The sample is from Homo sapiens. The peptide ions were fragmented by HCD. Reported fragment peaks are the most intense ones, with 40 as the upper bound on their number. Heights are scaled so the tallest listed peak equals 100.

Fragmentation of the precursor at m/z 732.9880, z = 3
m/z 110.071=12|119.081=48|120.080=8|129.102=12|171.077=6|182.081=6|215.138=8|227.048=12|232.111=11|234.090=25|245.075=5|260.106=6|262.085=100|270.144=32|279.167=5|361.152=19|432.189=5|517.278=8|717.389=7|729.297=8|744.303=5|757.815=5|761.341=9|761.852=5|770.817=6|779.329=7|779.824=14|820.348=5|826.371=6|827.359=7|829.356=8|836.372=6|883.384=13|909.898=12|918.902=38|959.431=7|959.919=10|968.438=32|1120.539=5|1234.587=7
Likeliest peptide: TC(+57.02)VADESAENC(+57.02)DKSLHTLF
Confidence: 99%
Next best: none in contention
Formula: C90H141N25O35S2 | Precursor error: -1.9 ppm | Protein match: Albumin (ALB, P02768) | Residues: 76-94 | Taxon: Homo sapiens | Observed mass: 2195.942 Da
Matched peaks:
- 110.07: Imm-H
- 120.08: Imm-F
- 215.14: TL internal
- 232.11: C(+57.02)V-CO internal
- 234.09: a(2)+
- 245.08: DE internal
- 260.11: C(+57.02)V internal
- 262.09: b(2)+
- 279.17: y(2)+
- 361.15: b(3)+
- 432.19: b(4)+
- 517.28: y(4)+
- 717.39: y(6)+
- 883.38: y(15)++
- 909.90: y(16)-H2O++
- 918.90: y(16)++
- 959.43: y(17)-H2O++
- 959.92: y(17)-NH3++
- 968.44: y(17)++
- 1120.54: y(9)+
- 1234.59: y(10)+